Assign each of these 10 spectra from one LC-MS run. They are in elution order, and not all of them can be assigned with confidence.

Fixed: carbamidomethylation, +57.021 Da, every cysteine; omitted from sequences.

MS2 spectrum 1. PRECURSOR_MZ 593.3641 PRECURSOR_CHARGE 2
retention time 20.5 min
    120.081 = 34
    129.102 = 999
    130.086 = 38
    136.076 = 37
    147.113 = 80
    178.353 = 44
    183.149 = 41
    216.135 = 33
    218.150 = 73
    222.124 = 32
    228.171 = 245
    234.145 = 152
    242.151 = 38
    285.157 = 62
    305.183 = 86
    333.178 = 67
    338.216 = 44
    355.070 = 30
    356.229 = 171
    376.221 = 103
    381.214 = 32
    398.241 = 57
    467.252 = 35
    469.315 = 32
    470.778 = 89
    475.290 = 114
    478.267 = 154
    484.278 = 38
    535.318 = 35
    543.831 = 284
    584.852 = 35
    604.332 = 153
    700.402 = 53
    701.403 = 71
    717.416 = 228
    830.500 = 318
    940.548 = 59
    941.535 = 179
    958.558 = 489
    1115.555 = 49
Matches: {"VKQLLEVAASK": 0.99}
What each peak is:
    120.081 = 34 (unassigned)
    129.102 = 999 (y1-H2O+)
    130.086 = 38 (y1-NH3+)
    136.076 = 37 (unassigned)
    147.113 = 80 (y1+)
    178.353 = 44 (unassigned)
    183.149 = 41 (unassigned)
    216.135 = 33 (y2-H2O+)
    218.150 = 73 (unassigned)
    222.124 = 32 (unassigned)
    228.171 = 245 (b2+)
    234.145 = 152 (y2+)
    242.151 = 38 (int(QL))
    285.157 = 62 (unassigned)
    305.183 = 86 (y3+)
    333.178 = 67 (unassigned)
    338.216 = 44 (b3-H2O+)
    355.070 = 30 (unassigned)
    356.229 = 171 (b3+)
    376.221 = 103 (y4+)
    381.214 = 32 (unassigned)
    398.241 = 57 (unassigned)
    467.252 = 35 (unassigned)
    469.315 = 32 (b4+)
    470.778 = 89 (y9-H2O++)
    475.290 = 114 (y5+)
    478.267 = 154 (unassigned)
    484.278 = 38 (int(QLLE))
    535.318 = 35 (y10-NH3++)
    543.831 = 284 (y10++)
    584.852 = 35 (p-NH3++)
    604.332 = 153 (y6+)
    700.402 = 53 (unassigned)
    701.403 = 71 (unassigned)
    717.416 = 228 (y7+)
    830.500 = 318 (y8+)
    940.548 = 59 (y9-H2O+)
    941.535 = 179 (y9-NH3+)
    958.558 = 489 (y9+)
    1115.555 = 49 (unassigned)

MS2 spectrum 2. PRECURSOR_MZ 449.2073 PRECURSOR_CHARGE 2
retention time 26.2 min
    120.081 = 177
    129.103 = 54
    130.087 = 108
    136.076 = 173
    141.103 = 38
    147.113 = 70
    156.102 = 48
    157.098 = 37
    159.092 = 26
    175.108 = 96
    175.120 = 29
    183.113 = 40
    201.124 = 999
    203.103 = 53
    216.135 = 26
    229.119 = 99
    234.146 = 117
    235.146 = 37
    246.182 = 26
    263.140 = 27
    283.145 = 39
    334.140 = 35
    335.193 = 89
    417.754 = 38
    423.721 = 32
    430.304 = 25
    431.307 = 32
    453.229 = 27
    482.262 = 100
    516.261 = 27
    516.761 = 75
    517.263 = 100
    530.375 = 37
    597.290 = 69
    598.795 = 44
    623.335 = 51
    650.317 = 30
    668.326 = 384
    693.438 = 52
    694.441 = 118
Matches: {"NCGLMFR": 0.90}
What each peak is:
    120.081 = 177 (F immonium)
    129.103 = 54 (unassigned)
    130.087 = 108 (unassigned)
    136.076 = 173 (unassigned)
    141.103 = 38 (unassigned)
    147.113 = 70 (unassigned)
    156.102 = 48 (unassigned)
    157.098 = 37 (unassigned)
    159.092 = 26 (unassigned)
    175.108 = 96 (unassigned)
    175.120 = 29 (y1+)
    183.113 = 40 (unassigned)
    201.124 = 999 (unassigned)
    203.103 = 53 (unassigned)
    216.135 = 26 (unassigned)
    229.119 = 99 (unassigned)
    234.146 = 117 (unassigned)
    235.146 = 37 (unassigned)
    246.182 = 26 (unassigned)
    263.140 = 27 (unassigned)
    283.145 = 39 (unassigned)
    334.140 = 35 (unassigned)
    335.193 = 89 (unassigned)
    417.754 = 38 (unassigned)
    423.721 = 32 (unassigned)
    430.304 = 25 (unassigned)
    431.307 = 32 (unassigned)
    453.229 = 27 (y3+)
    482.262 = 100 (unassigned)
    516.261 = 27 (unassigned)
    516.761 = 75 (unassigned)
    517.263 = 100 (unassigned)
    530.375 = 37 (unassigned)
    597.290 = 69 (unassigned)
    598.795 = 44 (unassigned)
    623.335 = 51 (y5+)
    650.317 = 30 (unassigned)
    668.326 = 384 (unassigned)
    693.438 = 52 (unassigned)
    694.441 = 118 (unassigned)

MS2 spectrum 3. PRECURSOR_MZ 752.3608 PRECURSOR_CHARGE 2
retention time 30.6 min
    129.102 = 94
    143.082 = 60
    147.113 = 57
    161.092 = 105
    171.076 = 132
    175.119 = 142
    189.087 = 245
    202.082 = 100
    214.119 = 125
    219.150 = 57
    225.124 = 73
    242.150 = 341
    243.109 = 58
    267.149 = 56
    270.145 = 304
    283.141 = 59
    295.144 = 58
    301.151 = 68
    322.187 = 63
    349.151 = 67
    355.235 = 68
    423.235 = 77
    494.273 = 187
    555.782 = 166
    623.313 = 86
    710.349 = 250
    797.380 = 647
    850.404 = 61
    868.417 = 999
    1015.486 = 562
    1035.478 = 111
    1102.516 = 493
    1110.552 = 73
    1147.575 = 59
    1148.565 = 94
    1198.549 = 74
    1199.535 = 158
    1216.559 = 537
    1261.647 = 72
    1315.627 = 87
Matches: {"STVNSFASSEATFR": 0.99}
What each peak is:
    129.102 = 94 (unassigned)
    143.082 = 60 (unassigned)
    147.113 = 57 (unassigned)
    161.092 = 105 (a2+)
    171.076 = 132 (b2-H2O+)
    175.119 = 142 (y1+)
    189.087 = 245 (b2+)
    202.082 = 100 (int(NS))
    214.119 = 125 (int(VN))
    219.150 = 57 (unassigned)
    225.124 = 73 (unassigned)
    242.150 = 341 (unassigned)
    243.109 = 58 (unassigned)
    267.149 = 56 (unassigned)
    270.145 = 304 (b3-H2O+)
    283.141 = 59 (int(VNS-H2O))
    295.144 = 58 (unassigned)
    301.151 = 68 (int(VNS))
    322.187 = 63 (y2+)
    349.151 = 67 (int(NSF))
    355.235 = 68 (unassigned)
    423.235 = 77 (y3+)
    494.273 = 187 (y4+)
    555.782 = 166 (unassigned)
    623.313 = 86 (y5+)
    710.349 = 250 (y6+)
    797.380 = 647 (y7+)
    850.404 = 61 (y8-H2O+)
    868.417 = 999 (y8+)
    1015.486 = 562 (y9+)
    1035.478 = 111 (unassigned)
    1102.516 = 493 (y10+)
    1110.552 = 73 (unassigned)
    1147.575 = 59 (unassigned)
    1148.565 = 94 (unassigned)
    1198.549 = 74 (y11-H2O+)
    1199.535 = 158 (y11-NH3+)
    1216.559 = 537 (y11+)
    1261.647 = 72 (unassigned)
    1315.627 = 87 (y12+)

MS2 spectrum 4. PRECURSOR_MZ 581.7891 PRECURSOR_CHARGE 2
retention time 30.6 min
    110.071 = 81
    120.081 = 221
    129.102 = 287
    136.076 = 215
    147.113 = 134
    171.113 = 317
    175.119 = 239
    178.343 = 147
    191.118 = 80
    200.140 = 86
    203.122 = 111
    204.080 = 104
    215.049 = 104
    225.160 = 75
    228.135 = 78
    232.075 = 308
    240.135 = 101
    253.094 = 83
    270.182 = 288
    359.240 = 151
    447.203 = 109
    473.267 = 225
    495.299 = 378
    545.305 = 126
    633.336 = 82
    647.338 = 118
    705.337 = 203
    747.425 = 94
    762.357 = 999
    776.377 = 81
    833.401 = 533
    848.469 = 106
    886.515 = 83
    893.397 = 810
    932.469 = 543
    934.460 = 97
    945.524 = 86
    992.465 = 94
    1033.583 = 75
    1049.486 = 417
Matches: {"IGVMGCADIAR": 0.99}
What each peak is:
    110.071 = 81 (unassigned)
    120.081 = 221 (unassigned)
    129.102 = 287 (unassigned)
    136.076 = 215 (unassigned)
    147.113 = 134 (unassigned)
    171.113 = 317 (b2+)
    175.119 = 239 (y1+)
    178.343 = 147 (unassigned)
    191.118 = 80 (unassigned)
    200.140 = 86 (unassigned)
    203.122 = 111 (unassigned)
    204.080 = 104 (int(CA-CO))
    215.049 = 104 (unassigned)
    225.160 = 75 (unassigned)
    228.135 = 78 (unassigned)
    232.075 = 308 (int(CA))
    240.135 = 101 (unassigned)
    253.094 = 83 (unassigned)
    270.182 = 288 (b3+)
    359.240 = 151 (y3+)
    447.203 = 109 (y8++)
    473.267 = 225 (unassigned)
    495.299 = 378 (unassigned)
    545.305 = 126 (y5+)
    633.336 = 82 (unassigned)
    647.338 = 118 (unassigned)
    705.337 = 203 (y6+)
    747.425 = 94 (unassigned)
    762.357 = 999 (y7+)
    776.377 = 81 (unassigned)
    833.401 = 533 (unassigned)
    848.469 = 106 (unassigned)
    886.515 = 83 (unassigned)
    893.397 = 810 (y8+)
    932.469 = 543 (unassigned)
    934.460 = 97 (unassigned)
    945.524 = 86 (unassigned)
    992.465 = 94 (y9+)
    1033.583 = 75 (unassigned)
    1049.486 = 417 (y10+)

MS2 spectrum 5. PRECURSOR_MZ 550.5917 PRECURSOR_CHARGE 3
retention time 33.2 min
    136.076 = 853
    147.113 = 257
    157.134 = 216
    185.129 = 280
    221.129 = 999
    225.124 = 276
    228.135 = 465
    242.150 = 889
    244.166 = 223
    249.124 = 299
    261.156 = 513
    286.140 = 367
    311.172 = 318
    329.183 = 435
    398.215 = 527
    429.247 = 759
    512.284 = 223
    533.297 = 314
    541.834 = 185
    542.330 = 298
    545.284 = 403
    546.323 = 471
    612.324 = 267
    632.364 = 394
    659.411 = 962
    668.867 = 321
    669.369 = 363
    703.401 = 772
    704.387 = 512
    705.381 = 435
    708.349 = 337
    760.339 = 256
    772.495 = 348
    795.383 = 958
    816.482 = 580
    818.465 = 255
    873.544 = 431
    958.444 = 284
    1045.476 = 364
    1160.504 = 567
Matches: {"LQTFDSYSYFHNK": 0.99}
What each peak is:
    136.076 = 853 (Y immonium)
    147.113 = 257 (y1+)
    157.134 = 216 (unassigned)
    185.129 = 280 (unassigned)
    221.129 = 999 (unassigned)
    225.124 = 276 (b2-NH3+)
    228.135 = 465 (unassigned)
    242.150 = 889 (b2+)
    244.166 = 223 (unassigned)
    249.124 = 299 (unassigned)
    261.156 = 513 (y2+)
    286.140 = 367 (unassigned)
    311.172 = 318 (unassigned)
    329.183 = 435 (unassigned)
    398.215 = 527 (y3+)
    429.247 = 759 (unassigned)
    512.284 = 223 (unassigned)
    533.297 = 314 (unassigned)
    541.834 = 185 (unassigned)
    542.330 = 298 (unassigned)
    545.284 = 403 (y4+)
    546.323 = 471 (unassigned)
    612.324 = 267 (unassigned)
    632.364 = 394 (unassigned)
    659.411 = 962 (unassigned)
    668.867 = 321 (unassigned)
    669.369 = 363 (unassigned)
    703.401 = 772 (unassigned)
    704.387 = 512 (unassigned)
    705.381 = 435 (unassigned)
    708.349 = 337 (y5+)
    760.339 = 256 (unassigned)
    772.495 = 348 (unassigned)
    795.383 = 958 (y6+)
    816.482 = 580 (unassigned)
    818.465 = 255 (unassigned)
    873.544 = 431 (unassigned)
    958.444 = 284 (y7+)
    1045.476 = 364 (y8+)
    1160.504 = 567 (y9+)
Likely co-fragmented peptide: GDILAVGVTEK (2+), giving b3+ at 286.140 | y5+ at 533.297 | y6+ at 632.364 | y7+ at 703.401 | y8+ at 816.482

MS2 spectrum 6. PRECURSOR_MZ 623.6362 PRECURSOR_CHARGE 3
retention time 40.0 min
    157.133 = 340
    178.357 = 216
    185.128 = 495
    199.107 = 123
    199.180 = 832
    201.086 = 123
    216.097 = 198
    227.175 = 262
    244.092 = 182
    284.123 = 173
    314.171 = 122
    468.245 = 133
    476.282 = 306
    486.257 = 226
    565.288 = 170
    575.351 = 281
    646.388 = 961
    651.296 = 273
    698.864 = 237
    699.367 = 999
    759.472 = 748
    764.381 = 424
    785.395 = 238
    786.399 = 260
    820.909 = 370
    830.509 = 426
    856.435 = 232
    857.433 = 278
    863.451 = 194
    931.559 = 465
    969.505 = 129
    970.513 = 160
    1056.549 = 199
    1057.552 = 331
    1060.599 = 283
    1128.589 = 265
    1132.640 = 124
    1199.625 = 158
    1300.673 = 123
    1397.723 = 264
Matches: {"KIDETTASCVICCLAK": 0.90}
What each peak is:
    157.133 = 340 (unassigned)
    178.357 = 216 (unassigned)
    185.128 = 495 (unassigned)
    199.107 = 123 (unassigned)
    199.180 = 832 (unassigned)
    201.086 = 123 (unassigned)
    216.097 = 198 (unassigned)
    227.175 = 262 (unassigned)
    244.092 = 182 (unassigned)
    284.123 = 173 (unassigned)
    314.171 = 122 (unassigned)
    468.245 = 133 (b4-H2O+)
    476.282 = 306 (unassigned)
    486.257 = 226 (b4+)
    565.288 = 170 (unassigned)
    575.351 = 281 (unassigned)
    646.388 = 961 (unassigned)
    651.296 = 273 (y5+)
    698.864 = 237 (unassigned)
    699.367 = 999 (unassigned)
    759.472 = 748 (unassigned)
    764.381 = 424 (y6+)
    785.395 = 238 (unassigned)
    786.399 = 260 (unassigned)
    820.909 = 370 (unassigned)
    830.509 = 426 (unassigned)
    856.435 = 232 (unassigned)
    857.433 = 278 (unassigned)
    863.451 = 194 (y7+)
    931.559 = 465 (unassigned)
    969.505 = 129 (unassigned)
    970.513 = 160 (unassigned)
    1056.549 = 199 (unassigned)
    1057.552 = 331 (unassigned)
    1060.599 = 283 (unassigned)
    1128.589 = 265 (unassigned)
    1132.640 = 124 (unassigned)
    1199.625 = 158 (unassigned)
    1300.673 = 123 (unassigned)
    1397.723 = 264 (unassigned)
Likely co-fragmented peptide: LAETAIAVTLSR (2+), giving b2+ at 185.128 | b3+ at 314.171 | y4+ at 476.282 | y5+ at 575.351 | y6+ at 646.388 | y7+ at 759.472 | y8+ at 830.509 | y9+ at 931.559 | y10+ at 1060.599

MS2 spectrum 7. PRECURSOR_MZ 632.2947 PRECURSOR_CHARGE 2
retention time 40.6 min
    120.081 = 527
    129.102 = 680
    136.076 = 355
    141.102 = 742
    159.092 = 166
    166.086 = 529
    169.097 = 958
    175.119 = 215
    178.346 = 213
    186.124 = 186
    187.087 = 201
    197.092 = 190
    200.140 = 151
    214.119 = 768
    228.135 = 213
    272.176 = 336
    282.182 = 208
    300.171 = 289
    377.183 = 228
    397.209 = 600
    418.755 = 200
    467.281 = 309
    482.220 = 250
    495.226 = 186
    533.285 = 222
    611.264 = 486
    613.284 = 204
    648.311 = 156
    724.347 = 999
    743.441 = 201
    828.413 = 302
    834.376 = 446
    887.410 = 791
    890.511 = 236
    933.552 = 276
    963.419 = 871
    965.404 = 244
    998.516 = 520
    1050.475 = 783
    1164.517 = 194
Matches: {"VNYYLEFCR": 0.99}
What each peak is:
    120.081 = 527 (F immonium)
    129.102 = 680 (unassigned)
    136.076 = 355 (Y immonium)
    141.102 = 742 (unassigned)
    159.092 = 166 (unassigned)
    166.086 = 529 (unassigned)
    169.097 = 958 (unassigned)
    175.119 = 215 (y1+)
    178.346 = 213 (unassigned)
    186.124 = 186 (a2+)
    187.087 = 201 (unassigned)
    197.092 = 190 (b2-NH3+)
    200.140 = 151 (unassigned)
    214.119 = 768 (b2+)
    228.135 = 213 (unassigned)
    272.176 = 336 (unassigned)
    282.182 = 208 (unassigned)
    300.171 = 289 (unassigned)
    377.183 = 228 (b3+)
    397.209 = 600 (unassigned)
    418.755 = 200 (unassigned)
    467.281 = 309 (unassigned)
    482.220 = 250 (y3+)
    495.226 = 186 (unassigned)
    533.285 = 222 (unassigned)
    611.264 = 486 (y4+)
    613.284 = 204 (unassigned)
    648.311 = 156 (unassigned)
    724.347 = 999 (y5+)
    743.441 = 201 (unassigned)
    828.413 = 302 (unassigned)
    834.376 = 446 (unassigned)
    887.410 = 791 (y6+)
    890.511 = 236 (unassigned)
    933.552 = 276 (unassigned)
    963.419 = 871 (unassigned)
    965.404 = 244 (unassigned)
    998.516 = 520 (unassigned)
    1050.475 = 783 (y7+)
    1164.517 = 194 (y8+)

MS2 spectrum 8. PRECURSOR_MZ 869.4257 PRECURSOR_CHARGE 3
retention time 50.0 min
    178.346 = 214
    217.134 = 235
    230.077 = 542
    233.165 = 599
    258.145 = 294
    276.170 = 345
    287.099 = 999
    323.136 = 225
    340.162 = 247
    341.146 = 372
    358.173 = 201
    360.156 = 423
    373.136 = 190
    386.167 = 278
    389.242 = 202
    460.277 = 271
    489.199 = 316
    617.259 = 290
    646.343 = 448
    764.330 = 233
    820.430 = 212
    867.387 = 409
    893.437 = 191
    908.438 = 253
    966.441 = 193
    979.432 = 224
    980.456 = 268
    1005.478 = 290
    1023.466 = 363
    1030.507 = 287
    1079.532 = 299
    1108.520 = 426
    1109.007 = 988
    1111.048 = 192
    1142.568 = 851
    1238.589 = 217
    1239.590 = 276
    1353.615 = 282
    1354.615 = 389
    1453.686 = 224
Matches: {"DNGVLVTIDGHEDVPENDENALLK": 0.60}
What each peak is:
    178.346 = 214 (unassigned)
    217.134 = 235 (unassigned)
    230.077 = 542 (b2+)
    233.165 = 599 (unassigned)
    258.145 = 294 (unassigned)
    276.170 = 345 (unassigned)
    287.099 = 999 (b3+)
    323.136 = 225 (int(PEN-H2O))
    340.162 = 247 (unassigned)
    341.146 = 372 (int(PEN))
    358.173 = 201 (a4+)
    360.156 = 423 (unassigned)
    373.136 = 190 (unassigned)
    386.167 = 278 (b4+)
    389.242 = 202 (unassigned)
    460.277 = 271 (unassigned)
    489.199 = 316 (unassigned)
    617.259 = 290 (unassigned)
    646.343 = 448 (unassigned)
    764.330 = 233 (unassigned)
    820.430 = 212 (unassigned)
    867.387 = 409 (unassigned)
    893.437 = 191 (unassigned)
    908.438 = 253 (unassigned)
    966.441 = 193 (unassigned)
    979.432 = 224 (unassigned)
    980.456 = 268 (unassigned)
    1005.478 = 290 (unassigned)
    1023.466 = 363 (unassigned)
    1030.507 = 287 (unassigned)
    1079.532 = 299 (unassigned)
    1108.520 = 426 (unassigned)
    1109.007 = 988 (unassigned)
    1111.048 = 192 (y20++)
    1142.568 = 851 (y10+)
    1238.589 = 217 (unassigned)
    1239.590 = 276 (unassigned)
    1353.615 = 282 (unassigned)
    1354.615 = 389 (unassigned)
    1453.686 = 224 (unassigned)
Likely co-fragmented peptide: LFKPFDEQFVDSKDFDGEALEK (3+), giving y3+ at 389.242 | y4+ at 460.277 | y6+ at 646.343 | y8+ at 908.438 | y9+ at 1023.466 | y11+ at 1238.589 | y12+ at 1353.615

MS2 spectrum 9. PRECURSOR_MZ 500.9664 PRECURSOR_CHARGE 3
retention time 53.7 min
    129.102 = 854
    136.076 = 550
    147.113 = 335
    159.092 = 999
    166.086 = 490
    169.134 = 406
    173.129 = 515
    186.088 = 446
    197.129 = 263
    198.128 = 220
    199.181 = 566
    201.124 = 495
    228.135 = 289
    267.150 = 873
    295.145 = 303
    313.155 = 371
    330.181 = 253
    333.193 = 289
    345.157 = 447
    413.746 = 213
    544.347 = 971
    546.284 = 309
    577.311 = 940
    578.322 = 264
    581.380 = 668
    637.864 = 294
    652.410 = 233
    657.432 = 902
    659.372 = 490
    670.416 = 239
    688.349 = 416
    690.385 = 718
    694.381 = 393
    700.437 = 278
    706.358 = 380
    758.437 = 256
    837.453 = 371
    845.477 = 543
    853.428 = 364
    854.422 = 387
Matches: {"KLISLDMGALIAGAK": 0.60}
What each peak is:
    129.102 = 854 (y1-H2O+)
    136.076 = 550 (unassigned)
    147.113 = 335 (y1+)
    159.092 = 999 (unassigned)
    166.086 = 490 (unassigned)
    169.134 = 406 (b3-H2O++)
    173.129 = 515 (unassigned)
    186.088 = 446 (unassigned)
    197.129 = 263 (unassigned)
    198.128 = 220 (unassigned)
    199.181 = 566 (unassigned)
    201.124 = 495 (y2-NH3+)
    228.135 = 289 (unassigned)
    267.150 = 873 (unassigned)
    295.145 = 303 (unassigned)
    313.155 = 371 (unassigned)
    330.181 = 253 (unassigned)
    333.193 = 289 (unassigned)
    345.157 = 447 (unassigned)
    413.746 = 213 (unassigned)
    544.347 = 971 (unassigned)
    546.284 = 309 (unassigned)
    577.311 = 940 (unassigned)
    578.322 = 264 (unassigned)
    581.380 = 668 (unassigned)
    637.864 = 294 (unassigned)
    652.410 = 233 (b6-H2O+)
    657.432 = 902 (unassigned)
    659.372 = 490 (unassigned)
    670.416 = 239 (b6+)
    688.349 = 416 (unassigned)
    690.385 = 718 (unassigned)
    694.381 = 393 (unassigned)
    700.437 = 278 (y8+)
    706.358 = 380 (unassigned)
    758.437 = 256 (unassigned)
    837.453 = 371 (unassigned)
    845.477 = 543 (unassigned)
    853.428 = 364 (unassigned)
    854.422 = 387 (unassigned)

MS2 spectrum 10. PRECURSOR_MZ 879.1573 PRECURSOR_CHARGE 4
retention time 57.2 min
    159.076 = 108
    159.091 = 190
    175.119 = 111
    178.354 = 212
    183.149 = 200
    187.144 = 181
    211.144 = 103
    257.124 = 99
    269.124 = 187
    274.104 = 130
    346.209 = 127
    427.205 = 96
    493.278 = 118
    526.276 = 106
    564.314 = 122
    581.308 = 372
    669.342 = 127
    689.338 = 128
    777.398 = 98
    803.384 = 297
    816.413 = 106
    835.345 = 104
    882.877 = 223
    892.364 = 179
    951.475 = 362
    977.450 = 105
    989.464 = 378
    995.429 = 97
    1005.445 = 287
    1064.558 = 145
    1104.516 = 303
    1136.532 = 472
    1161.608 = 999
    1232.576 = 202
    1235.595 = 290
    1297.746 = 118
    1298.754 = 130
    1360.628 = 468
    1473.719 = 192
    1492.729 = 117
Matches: {"ASPGNIQGCDLHEGDWGQVGSIVFWNYVHDR": 0.90}
What each peak is:
    159.076 = 108 (b2+)
    159.091 = 190 (W immonium)
    175.119 = 111 (y1+)
    178.354 = 212 (unassigned)
    183.149 = 200 (unassigned)
    187.144 = 181 (unassigned)
    211.144 = 103 (unassigned)
    257.124 = 99 (unassigned)
    269.124 = 187 (int(PGN))
    274.104 = 130 (unassigned)
    346.209 = 127 (unassigned)
    427.205 = 96 (y3+)
    493.278 = 118 (unassigned)
    526.276 = 106 (y4+)
    564.314 = 122 (unassigned)
    581.308 = 372 (unassigned)
    669.342 = 127 (unassigned)
    689.338 = 128 (y5+)
    777.398 = 98 (unassigned)
    803.384 = 297 (y6+)
    816.413 = 106 (unassigned)
    835.345 = 104 (unassigned)
    882.877 = 223 (unassigned)
    892.364 = 179 (unassigned)
    951.475 = 362 (unassigned)
    977.450 = 105 (unassigned)
    989.464 = 378 (y7+)
    995.429 = 97 (unassigned)
    1005.445 = 287 (unassigned)
    1064.558 = 145 (unassigned)
    1104.516 = 303 (unassigned)
    1136.532 = 472 (y8+)
    1161.608 = 999 (unassigned)
    1232.576 = 202 (unassigned)
    1235.595 = 290 (y9+)
    1297.746 = 118 (unassigned)
    1298.754 = 130 (unassigned)
    1360.628 = 468 (unassigned)
    1473.719 = 192 (unassigned)
    1492.729 = 117 (y12+)

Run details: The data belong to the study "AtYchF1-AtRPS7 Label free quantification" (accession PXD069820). In terms of species, the sample is from Arabidopsis thaliana. Conditions of this sample: material: whole seedlings; time: 11 days old. Enzymatic digestion was performed using trypsin. MS/MS on Orbitrap Fusion Lumos, fragmentation by HCD.